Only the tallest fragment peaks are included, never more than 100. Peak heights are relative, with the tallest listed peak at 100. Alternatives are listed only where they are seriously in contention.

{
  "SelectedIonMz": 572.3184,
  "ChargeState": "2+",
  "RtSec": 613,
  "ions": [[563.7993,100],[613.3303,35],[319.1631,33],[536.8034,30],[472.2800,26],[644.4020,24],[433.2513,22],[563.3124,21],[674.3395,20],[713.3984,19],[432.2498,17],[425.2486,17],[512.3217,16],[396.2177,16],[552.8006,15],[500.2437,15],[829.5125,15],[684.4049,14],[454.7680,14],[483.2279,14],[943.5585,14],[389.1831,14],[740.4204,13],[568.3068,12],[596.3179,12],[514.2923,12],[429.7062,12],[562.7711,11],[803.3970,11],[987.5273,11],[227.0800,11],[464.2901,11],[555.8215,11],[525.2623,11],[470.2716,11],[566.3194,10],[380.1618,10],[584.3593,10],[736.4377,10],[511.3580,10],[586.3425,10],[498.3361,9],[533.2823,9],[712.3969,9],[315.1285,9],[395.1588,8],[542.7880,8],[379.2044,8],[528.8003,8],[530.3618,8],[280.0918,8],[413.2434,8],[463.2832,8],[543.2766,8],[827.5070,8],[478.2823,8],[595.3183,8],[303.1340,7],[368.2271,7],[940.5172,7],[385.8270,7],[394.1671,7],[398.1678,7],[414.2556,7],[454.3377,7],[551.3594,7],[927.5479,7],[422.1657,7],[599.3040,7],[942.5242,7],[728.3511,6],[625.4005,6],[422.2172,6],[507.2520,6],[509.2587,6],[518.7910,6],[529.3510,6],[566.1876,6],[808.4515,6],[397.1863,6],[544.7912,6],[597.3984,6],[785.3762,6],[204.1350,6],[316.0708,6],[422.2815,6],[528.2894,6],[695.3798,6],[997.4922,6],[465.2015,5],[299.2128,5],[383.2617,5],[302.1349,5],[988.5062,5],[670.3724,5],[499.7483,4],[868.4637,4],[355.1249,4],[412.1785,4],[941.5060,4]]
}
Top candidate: AENGKLVIN[Deamidated]GK
Match probability: 0.98
Mods: deamidation on N9; Monoisotopic mass: 1142.6295 Da; Precursor mass error: -6.4 ppm; Bond coverage: 8 of 10; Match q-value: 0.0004; Order not shown by the fragments: G4-K5, G10-K11
Peaks accounted for:
204.1350 y2
302.1349 y3-NH3
315.1285 b3
319.1631 y3
355.1249 b4-NH3
413.2434 b8^2+
432.2498 y4
454.3377 int(KLVI)
472.2800 y9^2+
483.2279 b5-NH3
500.2437 b5
514.2923 y5-NH3
528.2894 y10-NH3^2+
536.8034 y10^2+
563.3124 precursor-H2O^2+
563.7993 precursor-NH3^2+
595.3183 b6-H2O
613.3303 b6
644.4020 y6
684.4049 a7
695.3798 b7-NH3
712.3969 b7
808.4515 b8-NH3
829.5125 y8
940.5172 b9
943.5585 y9

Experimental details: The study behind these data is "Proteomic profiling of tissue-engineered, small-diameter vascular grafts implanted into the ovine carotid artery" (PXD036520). The sample is from Ovis aries. The protease here was trypsin. Instrument: timsTOF Pro.